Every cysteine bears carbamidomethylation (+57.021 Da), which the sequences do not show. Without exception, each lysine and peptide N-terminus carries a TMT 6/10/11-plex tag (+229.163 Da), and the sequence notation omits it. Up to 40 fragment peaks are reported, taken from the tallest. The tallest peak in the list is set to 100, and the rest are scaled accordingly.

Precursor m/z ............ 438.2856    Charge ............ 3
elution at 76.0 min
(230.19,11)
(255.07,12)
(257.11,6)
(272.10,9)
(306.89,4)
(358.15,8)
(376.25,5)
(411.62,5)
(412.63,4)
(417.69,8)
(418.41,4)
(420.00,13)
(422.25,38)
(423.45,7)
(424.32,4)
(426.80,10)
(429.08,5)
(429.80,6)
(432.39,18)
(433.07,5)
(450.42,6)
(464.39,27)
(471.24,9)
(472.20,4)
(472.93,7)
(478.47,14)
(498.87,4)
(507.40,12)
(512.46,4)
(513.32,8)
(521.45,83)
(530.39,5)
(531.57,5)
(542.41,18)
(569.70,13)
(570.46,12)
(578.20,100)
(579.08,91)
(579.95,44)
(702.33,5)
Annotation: 272.10 y2+ +PR | 422.25 y5++ +VKN | 478.47 y6++ +I | 358.15 b1+ +Q | 471.24 b2+ +I | 464.39 b4++ +VK | 521.45 b5++ +N | 569.70 b6++ +P | 255.07 y2-NH3+ | 542.41 a3+ | 432.39 precursor-H2O+++ | 472.20 b2+ isotope
Plausible peptides:
1) QIVKNPR | firm, 99%
Theoretical neutral mass: 1311.8392 Da
Precursor mass error: -3.3 ppm
Cleavages seen: 5 of 6
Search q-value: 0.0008
Source protein: Arginase-1 (Arg1, P07824)
Protein's organism: Rattus norvegicus
Observed mass: 1311.835 Da
Peptide ends: one end was not made by the enzyme
Residues the ladder does not order: V3-K4

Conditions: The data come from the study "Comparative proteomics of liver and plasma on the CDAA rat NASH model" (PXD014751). This sample is of Rattus norvegicus origin. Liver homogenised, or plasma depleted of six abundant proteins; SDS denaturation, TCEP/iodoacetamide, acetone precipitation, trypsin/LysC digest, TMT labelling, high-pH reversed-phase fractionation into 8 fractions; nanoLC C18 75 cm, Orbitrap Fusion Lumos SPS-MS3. The sample: strain: Han Wistar (RjHan:WI); time: 12 weeks on diet; diet: CDAA and CSAA animals mixed in one TMT plex. Proteins were proteolysed with trypsin. Instrument used: Orbitrap Fusion Lumos. Fragmentation used: CID. Fragment tolerance: 0.5 m/z.